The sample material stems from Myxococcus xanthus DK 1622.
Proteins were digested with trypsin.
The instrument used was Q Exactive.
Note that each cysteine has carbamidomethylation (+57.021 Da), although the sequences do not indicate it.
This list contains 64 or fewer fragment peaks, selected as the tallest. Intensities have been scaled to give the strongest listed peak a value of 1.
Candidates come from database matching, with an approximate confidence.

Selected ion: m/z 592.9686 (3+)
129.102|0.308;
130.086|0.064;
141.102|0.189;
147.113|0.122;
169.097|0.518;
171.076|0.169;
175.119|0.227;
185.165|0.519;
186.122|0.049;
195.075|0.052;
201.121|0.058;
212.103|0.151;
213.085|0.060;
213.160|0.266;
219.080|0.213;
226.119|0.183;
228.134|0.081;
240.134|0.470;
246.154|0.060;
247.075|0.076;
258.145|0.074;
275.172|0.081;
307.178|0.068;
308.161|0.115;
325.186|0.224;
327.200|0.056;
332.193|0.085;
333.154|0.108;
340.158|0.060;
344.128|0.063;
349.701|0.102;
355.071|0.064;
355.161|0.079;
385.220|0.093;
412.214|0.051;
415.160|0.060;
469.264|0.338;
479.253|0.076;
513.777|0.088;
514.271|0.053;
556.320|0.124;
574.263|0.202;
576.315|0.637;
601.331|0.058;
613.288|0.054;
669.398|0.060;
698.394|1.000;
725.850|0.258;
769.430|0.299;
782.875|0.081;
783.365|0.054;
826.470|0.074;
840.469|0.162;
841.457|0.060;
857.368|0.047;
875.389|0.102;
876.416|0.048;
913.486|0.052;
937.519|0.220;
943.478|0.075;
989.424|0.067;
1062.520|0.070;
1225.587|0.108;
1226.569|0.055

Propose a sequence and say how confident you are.
VLNPQYGEGKDPGFQK, 99%

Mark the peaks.
- y(1)-H2O, 129.102
- y(1)-NH3, 130.086
- y(1), 147.113
- a(2), 185.165
- b(2), 213.160
- y(4)++, 240.134
- y(2)-NH3, 258.145
- y(2), 275.172
- int LNP, 325.186
- b(3), 327.200
- int GFQ, 333.154
- y(5), 576.315
- y(11)++, 613.288
- y(13)++, 725.850
- y(14)++, 782.875
- y(10), 1062.520
- y(11), 1225.587